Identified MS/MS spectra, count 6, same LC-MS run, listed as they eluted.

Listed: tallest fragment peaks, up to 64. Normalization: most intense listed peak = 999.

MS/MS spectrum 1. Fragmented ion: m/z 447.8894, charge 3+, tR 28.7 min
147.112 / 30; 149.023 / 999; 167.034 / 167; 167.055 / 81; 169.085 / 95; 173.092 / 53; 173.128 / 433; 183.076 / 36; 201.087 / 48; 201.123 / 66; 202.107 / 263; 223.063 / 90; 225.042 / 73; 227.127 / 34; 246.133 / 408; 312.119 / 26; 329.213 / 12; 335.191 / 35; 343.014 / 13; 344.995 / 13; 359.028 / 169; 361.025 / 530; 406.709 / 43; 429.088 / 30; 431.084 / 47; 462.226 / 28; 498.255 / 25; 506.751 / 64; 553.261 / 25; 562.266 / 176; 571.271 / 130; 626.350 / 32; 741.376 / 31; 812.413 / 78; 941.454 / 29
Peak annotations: 147.11 y(1), 335.19 y(3), 498.26 y(4), 626.35 y(5), 741.38 y(6), 812.41 y(7), 406.71 y(7)++, 941.45 y(8), 506.75 y(9)++, 571.27 y(10)++, 201.12 b(2), 462.23 y(8)-H2O++, 562.27 y(10)-H2O++, 173.13 a(2)
Rank 1: SLEAQ(+0.98)ADKYSTK
How sure: 99%
Formula: C57H92N14O23; Precursor mass error: +0.3 ppm; Matched intensity: 27%; Observed mass: 1340.646 Da

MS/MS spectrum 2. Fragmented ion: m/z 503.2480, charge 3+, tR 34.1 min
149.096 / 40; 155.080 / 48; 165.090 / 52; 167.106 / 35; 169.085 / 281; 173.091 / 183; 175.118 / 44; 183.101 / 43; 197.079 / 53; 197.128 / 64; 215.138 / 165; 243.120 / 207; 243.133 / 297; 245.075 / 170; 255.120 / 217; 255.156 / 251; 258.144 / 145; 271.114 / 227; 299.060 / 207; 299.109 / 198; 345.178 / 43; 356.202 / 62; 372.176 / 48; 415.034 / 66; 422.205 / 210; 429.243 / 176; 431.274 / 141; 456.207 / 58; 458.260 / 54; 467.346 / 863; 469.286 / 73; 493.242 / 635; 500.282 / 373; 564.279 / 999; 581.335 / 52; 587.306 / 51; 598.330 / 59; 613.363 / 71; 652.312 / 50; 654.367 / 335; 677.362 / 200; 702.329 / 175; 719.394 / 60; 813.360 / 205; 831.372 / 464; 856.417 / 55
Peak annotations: 422.21 y(3), 493.24 y(4), 564.28 y(5), 677.36 y(6), 345.18 b(3), 173.09 b(3)++, 458.26 b(4), 587.31 b(5), 702.33 b(6), 831.37 b(7), 258.14 y(2)-NH3, 429.24 y(4)-CH4SO, 500.28 y(5)-CH4SO, 613.36 y(6)-CH4SO, 813.36 b(7)-H2O, 372.18 internal-Q(+0.98)LE
Rank 1: SKQ(+0.98)LEDELAAM(+15.99)QK
How sure: 95%
Formula: C62H106N16O25S; Precursor mass error: -0.9 ppm; Matched intensity: 47%; Observed mass: 1506.722 Da

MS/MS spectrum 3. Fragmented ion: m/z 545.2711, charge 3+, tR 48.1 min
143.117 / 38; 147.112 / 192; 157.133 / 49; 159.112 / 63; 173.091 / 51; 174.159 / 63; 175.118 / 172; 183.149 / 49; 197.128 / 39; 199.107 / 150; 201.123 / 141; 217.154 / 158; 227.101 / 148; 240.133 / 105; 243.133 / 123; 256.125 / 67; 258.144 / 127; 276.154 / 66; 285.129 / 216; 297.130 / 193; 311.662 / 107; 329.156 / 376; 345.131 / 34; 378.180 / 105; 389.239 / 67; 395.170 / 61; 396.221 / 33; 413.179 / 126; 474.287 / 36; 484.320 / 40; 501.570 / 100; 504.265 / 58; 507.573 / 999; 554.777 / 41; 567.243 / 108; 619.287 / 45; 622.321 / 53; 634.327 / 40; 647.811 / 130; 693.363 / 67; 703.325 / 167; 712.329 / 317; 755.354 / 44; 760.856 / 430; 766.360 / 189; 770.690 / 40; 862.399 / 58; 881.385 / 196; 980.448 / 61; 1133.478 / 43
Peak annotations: 147.11 y(1), 276.15 y(2), 389.24 y(3), 504.27 y(4), 619.29 y(5), 766.36 y(6), 881.39 y(7), 980.45 y(8), 554.78 y(9)++, 647.81 y(11)++, 712.33 y(12)++, 760.86 y(13)++, 507.57 y(13)+++, 258.14 y(2)-H2O, 703.33 y(12)-H2O++, 183.15 a(2)
Rank 1: IPEGEKVDFDDIQ(+0.98)K
How sure: 99%
Formula: C72H112N16O27; Precursor mass error: +1.9 ppm; Matched intensity: 49%; Observed mass: 1632.791 Da

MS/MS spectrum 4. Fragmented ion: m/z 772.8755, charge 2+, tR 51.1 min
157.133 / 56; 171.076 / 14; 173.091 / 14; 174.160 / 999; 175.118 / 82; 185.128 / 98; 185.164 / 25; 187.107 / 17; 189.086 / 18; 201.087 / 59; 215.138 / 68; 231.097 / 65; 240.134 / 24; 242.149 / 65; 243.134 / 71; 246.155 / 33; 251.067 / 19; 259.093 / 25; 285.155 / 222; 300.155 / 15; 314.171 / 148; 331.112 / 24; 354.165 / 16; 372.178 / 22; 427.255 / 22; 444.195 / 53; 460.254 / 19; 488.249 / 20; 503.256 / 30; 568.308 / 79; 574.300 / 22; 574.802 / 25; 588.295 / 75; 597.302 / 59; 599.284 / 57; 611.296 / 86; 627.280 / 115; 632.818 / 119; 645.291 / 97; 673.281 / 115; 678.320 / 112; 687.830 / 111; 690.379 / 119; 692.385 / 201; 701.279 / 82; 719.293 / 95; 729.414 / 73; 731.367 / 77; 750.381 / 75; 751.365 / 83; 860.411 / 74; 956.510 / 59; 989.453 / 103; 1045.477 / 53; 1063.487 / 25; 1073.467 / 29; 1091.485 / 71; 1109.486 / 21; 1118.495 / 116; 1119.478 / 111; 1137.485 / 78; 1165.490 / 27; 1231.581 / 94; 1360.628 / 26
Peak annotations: 175.12 y(1), 246.16 y(2), 503.26 y(4), 731.37 y(6), 860.41 y(7), 989.45 y(8), 1118.50 y(9), 1231.58 y(10), 1360.63 y(11), 185.13 b(2), 314.17 b(3), 427.26 b(4), 157.13 a(2)
Rank 1: IAQ(+0.98)LEEQ(+0.98)VEQEAR
How sure: 99%
Formula: C64H105N17O27; Precursor mass error: -0.1 ppm; Matched intensity: 19%; Observed mass: 1543.736 Da

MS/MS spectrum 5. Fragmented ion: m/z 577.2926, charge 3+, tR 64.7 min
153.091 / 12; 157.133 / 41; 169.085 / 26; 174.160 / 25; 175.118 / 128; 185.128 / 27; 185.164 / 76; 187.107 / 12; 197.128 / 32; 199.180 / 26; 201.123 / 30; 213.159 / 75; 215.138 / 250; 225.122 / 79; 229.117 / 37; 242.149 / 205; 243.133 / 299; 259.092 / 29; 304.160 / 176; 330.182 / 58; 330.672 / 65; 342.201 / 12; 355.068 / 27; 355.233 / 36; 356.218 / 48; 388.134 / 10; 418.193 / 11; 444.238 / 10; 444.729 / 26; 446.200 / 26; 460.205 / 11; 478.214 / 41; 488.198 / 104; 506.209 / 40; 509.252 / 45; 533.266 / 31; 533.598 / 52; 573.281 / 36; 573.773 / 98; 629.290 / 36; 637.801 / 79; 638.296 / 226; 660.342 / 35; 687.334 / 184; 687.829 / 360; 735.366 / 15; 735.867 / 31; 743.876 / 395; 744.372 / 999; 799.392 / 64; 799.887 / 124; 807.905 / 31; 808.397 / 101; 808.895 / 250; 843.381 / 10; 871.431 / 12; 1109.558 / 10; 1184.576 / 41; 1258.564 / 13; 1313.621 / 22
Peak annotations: 175.12 y(1), 304.16 y(2), 660.34 y(5), 330.67 y(5)++, 444.73 y(7)++, 509.25 y(8)++, 573.77 y(9)++, 638.30 y(10)++, 687.83 y(11)++, 744.37 y(12)++, 808.90 y(13)++, 243.13 b(2), 356.22 b(3), 871.43 y(7)-NH3, 1258.56 y(10)-NH3, 629.29 y(10)-H2O++, 735.37 y(12)-H2O++, 735.87 y(12)-NH3++, 799.89 y(13)-H2O++, 225.12 b(2)-H2O, 215.14 a(2), 185.16 internal-LV-CO, 201.12 internal-VE-CO, 213.16 internal-LV, 229.12 internal-VE, 259.09 internal-EE, 342.20 internal-Q(+0.98)LV, 388.13 internal-EEE
Rank 1: IQ(+0.98)LVEEELDRAQ(+0.98)ER
How sure: 90%
Alternative assignments: IQLVEEELDRAQ(+0.98)ER with an M+1 precursor (10%)
Formula: C72H120N20O29; Precursor mass error: +1.7 ppm; Matched intensity: 66%; Observed mass: 1728.856 Da

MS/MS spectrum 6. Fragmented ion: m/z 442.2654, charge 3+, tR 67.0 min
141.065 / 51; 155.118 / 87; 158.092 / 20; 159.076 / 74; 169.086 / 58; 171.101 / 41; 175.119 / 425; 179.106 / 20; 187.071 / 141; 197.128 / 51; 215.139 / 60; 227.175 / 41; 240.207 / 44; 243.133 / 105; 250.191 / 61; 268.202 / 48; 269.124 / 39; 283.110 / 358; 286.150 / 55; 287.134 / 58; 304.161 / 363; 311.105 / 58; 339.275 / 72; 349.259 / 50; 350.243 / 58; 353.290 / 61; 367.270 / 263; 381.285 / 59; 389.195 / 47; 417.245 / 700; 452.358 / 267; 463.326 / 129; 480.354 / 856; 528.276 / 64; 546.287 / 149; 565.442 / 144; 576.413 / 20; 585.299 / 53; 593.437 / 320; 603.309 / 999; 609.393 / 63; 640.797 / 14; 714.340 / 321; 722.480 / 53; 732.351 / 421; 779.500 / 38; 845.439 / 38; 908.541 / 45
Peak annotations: 175.12 y(1), 304.16 y(2), 417.25 y(3), 546.29 y(4), 603.31 y(5), 732.35 y(6), 845.44 y(7), 155.12 b(1), 268.20 b(2), 367.27 b(3), 480.35 b(4), 593.44 b(5), 722.48 b(6), 779.50 b(7), 908.54 b(8), 158.09 y(1)-NH3, 286.15 y(2)-H2O, 287.13 y(2)-NH3, 528.28 y(4)-H2O, 585.30 y(5)-H2O, 714.34 y(6)-H2O, 250.19 b(2)-H2O, 349.26 b(3)-H2O, 350.24 b(3)-NH3, 463.33 b(4)-NH3, 576.41 b(5)-NH3, 240.21 a(2), 339.28 a(3), 452.36 a(4), 565.44 a(5), 159.08 internal-EG-CO, 187.07 internal-EG, 215.14 internal-LE-CO, 227.18 internal-IL, 243.13 internal-LE
Rank 1: (+26.02)-KLVILEGELER
How sure: 90%
Precursor mass error: -1.4 ppm; Matched intensity: 88%; Observed mass: 1323.774 Da

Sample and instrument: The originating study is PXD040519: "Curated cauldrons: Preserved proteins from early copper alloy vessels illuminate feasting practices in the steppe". The material is from Ovis aries. Experimental condition: material: food residue from copper-alloy cauldron; setting: archaeological burial context; site: Inozemtsevo cauldron. Digestion protease: trypsin. Measured on Q Exactive.